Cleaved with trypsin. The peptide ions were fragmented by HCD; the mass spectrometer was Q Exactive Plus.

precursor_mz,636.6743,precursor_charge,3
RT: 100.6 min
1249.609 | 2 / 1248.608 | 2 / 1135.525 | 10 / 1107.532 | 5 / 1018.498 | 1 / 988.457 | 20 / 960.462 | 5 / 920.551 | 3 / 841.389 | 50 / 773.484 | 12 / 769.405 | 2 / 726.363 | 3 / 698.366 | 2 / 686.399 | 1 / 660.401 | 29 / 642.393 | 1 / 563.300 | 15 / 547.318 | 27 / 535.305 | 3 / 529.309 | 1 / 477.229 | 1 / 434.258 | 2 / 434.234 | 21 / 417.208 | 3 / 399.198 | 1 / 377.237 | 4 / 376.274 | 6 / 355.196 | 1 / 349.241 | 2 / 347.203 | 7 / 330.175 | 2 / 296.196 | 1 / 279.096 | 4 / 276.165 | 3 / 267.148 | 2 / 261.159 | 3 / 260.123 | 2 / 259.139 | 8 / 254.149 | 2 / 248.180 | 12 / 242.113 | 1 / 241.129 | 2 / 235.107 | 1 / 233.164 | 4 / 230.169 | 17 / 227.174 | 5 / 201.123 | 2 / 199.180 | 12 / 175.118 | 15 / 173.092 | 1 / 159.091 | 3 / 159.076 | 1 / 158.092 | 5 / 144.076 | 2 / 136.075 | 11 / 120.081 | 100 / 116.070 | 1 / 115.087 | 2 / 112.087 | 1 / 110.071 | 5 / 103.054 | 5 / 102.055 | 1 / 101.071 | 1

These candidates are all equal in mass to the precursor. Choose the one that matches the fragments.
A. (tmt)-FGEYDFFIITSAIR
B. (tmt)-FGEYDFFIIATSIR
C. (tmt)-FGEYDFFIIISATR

(tmt)-FGEYDFFIIISATR, labeled C. Counting the matched b and y ions gives 13 for A, 13 for B and 16 for C.

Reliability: confident
Peaks accounted for:
120.08  F immonium
841.39  b5
660.40  y6
547.32  y5
434.23  y4
988.46  b6
230.17  whole tag
175.12  y1
563.30  b3
773.48  y7
199.18  int(II-CO)
136.08  Y immonium
1135.53  b7
259.14  y2-NH3
347.20  y3
227.17  int(II)
960.46  a6
158.09  y1-NH3
1107.53  a7
377.24  b1
233.16  int(FI-CO)
279.10  int(YD)
920.55  y8
417.21  y4-NH3
726.36  b4
276.17  y2
261.16  int(FI)
535.31  a3
330.18  y3-NH3
349.24  a1
1249.61  b8 M+1
434.26  b2
1248.61  b8
698.37  a4
260.12  int(SAT)
201.12  int(IS)
529.31  y5-H2O
173.09  int(AT)
159.08  int(SA)
112.09  R-NH3 immonium
642.39  y6-H2O
102.06  E immonium
242.11  int(SAT-H2O)